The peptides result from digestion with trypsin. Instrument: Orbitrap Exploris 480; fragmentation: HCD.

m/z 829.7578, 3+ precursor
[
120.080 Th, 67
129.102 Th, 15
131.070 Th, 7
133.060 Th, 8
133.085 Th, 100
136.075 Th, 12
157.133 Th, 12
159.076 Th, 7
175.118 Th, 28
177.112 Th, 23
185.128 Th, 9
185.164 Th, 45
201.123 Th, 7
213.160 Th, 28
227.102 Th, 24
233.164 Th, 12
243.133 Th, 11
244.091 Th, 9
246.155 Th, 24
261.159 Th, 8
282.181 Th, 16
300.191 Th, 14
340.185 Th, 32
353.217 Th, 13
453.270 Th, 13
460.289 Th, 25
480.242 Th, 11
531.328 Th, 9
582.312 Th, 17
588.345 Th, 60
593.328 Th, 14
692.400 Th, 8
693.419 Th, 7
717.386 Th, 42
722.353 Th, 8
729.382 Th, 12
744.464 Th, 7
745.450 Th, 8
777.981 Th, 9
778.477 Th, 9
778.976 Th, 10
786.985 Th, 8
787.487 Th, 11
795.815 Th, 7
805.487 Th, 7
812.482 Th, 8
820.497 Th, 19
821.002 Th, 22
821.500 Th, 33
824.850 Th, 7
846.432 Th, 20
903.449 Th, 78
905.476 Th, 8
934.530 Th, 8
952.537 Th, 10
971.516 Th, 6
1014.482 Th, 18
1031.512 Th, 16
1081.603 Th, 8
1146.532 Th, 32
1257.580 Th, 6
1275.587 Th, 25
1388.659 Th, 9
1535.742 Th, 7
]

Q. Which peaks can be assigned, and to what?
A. 175.118: y1 +R; 246.155: y2 +A; 460.289: y4 +TL; 531.328: y5 +A; 588.345: y6 +G; 717.386: y7 +E; 846.432: y8 +E; 903.449: y9 +G; 1031.512: y10 +Q; 1146.532: y11 +D; 1275.587: y12 +E; 1388.659: y13 +L; 1535.742: y14 +F; 213.160: b2 +VL; 300.191: b3 +S; 952.537: b9; 1014.482: y10-NH3; 1257.580: y12-H2O; 282.181: b3-H2O; 353.217: b4-H2O; 692.400: b7-H2O; 805.487: b8-H2O; 934.530: b9-H2O; 1081.603: b10-H2O; 185.164: a2; 157.133: LA-CO internal; 159.076: SA internal; 185.128: LA internal; 201.123: LS internal; 227.102: PE internal; 233.164: FL-CO internal; 243.133: EL internal; 244.091: DQ internal; 261.159: FL internal; 340.185: PEL internal; 453.270: PELL internal; 582.312: PELLE internal; 729.382: PELLEF internal; 120.080: imm F

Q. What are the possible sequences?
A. VLSAPELLEFLEDQGEEGATLAR (confidence 99%)

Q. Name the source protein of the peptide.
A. 1-phosphatidylinositol 4,5-bisphosphate phosphodiesterase delta-3 (PLCD3, Q8N3E9), residues 269 to 291.

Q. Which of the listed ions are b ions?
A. b2, b3 and b9.